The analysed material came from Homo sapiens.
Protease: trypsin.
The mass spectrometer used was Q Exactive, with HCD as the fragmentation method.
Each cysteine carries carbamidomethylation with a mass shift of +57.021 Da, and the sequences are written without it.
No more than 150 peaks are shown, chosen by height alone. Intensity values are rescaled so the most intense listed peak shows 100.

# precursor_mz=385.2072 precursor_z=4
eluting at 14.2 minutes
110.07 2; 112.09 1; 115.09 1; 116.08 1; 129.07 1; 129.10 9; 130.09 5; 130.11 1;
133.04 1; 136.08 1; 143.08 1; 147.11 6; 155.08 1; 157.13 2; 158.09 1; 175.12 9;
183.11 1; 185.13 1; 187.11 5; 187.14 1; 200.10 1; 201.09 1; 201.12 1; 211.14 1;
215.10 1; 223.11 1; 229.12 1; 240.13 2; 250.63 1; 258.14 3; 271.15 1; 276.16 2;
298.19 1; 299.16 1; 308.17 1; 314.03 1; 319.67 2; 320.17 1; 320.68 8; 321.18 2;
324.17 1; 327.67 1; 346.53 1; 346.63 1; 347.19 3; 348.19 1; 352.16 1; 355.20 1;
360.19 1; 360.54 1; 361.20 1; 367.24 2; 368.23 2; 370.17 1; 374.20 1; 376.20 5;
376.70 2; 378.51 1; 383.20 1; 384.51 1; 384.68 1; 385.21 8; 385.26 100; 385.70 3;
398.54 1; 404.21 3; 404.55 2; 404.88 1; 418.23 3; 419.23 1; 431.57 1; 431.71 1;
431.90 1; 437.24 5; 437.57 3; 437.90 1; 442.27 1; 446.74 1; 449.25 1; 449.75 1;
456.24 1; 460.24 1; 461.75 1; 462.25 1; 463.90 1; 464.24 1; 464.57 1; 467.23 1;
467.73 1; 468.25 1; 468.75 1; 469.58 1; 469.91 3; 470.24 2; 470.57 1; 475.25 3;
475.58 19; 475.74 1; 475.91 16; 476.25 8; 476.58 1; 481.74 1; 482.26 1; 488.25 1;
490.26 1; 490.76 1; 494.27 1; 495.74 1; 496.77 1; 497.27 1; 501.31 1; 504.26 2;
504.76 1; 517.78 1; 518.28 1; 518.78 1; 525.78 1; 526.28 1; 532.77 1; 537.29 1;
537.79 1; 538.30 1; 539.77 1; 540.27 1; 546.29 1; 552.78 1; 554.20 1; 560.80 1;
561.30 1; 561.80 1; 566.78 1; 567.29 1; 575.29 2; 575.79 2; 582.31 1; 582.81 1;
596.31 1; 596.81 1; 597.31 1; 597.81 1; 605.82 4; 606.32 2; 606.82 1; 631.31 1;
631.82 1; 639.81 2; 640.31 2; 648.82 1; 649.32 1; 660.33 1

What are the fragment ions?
{"147.11": "y1", "276.16": "y2", "347.19": "y3", "418.23": "y4", "475.25": "y5", "546.29": "y6", "660.33": "y7", "537.29": "y10(2+)", "605.82": "y11(2+)", "404.21": "y11(3+)", "437.24": "y12(3+)", "475.58": "y13(3+)", "229.12": "b2", "496.77": "b8(2+)", "355.20": "b9(3+)", "560.80": "b10(2+)", "374.20": "b10(3+)", "596.31": "b11(2+)", "129.10": "y1-H2O", "130.09": "y1-NH3", "258.14": "y2-H2O", "596.81": "y11-H2O(2+)", "597.31": "y11-NH3(2+)", "488.25": "b8-NH3(2+)", "201.12": "a2", "385.21": "precursor(4+)", "115.09": "internal AA-CO", "129.07": "internal AG", "143.08": "internal AA", "187.11": "internal DV-CO", "200.10": "internal AGA", "201.09": "internal AE", "215.10": "internal DV", "352.16": "internal DVH", "110.07": "H immonium", "112.09": "R-NH3 immonium", "130.11": "y1-H2O 13C", "404.55": "y11(3+) 13C", "404.88": "y11(3+) 13C2", "419.23": "y4 13C", "437.57": "y12(3+) 13C", "437.90": "y12(3+) 13C2", "475.91": "y13(3+) 13C", "476.25": "y13(3+) 13C2", "476.58": "y13(3+) 13C3", "497.27": "b8(2+) 13C", "537.79": "y10(2+) 13C", "538.30": "y10(2+) 13C2", "561.30": "b10(2+) 13C", "561.80": "b10(2+) 13C2", "597.81": "y11-NH3(2+) 13C", "606.32": "y11(2+) 13C", "606.82": "y11(2+) 13C2"}

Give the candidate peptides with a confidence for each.
IDVHRKENAGAAEK
ID confidence: near certain, 99%

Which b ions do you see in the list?
b2, b8, b9, b10 and b11.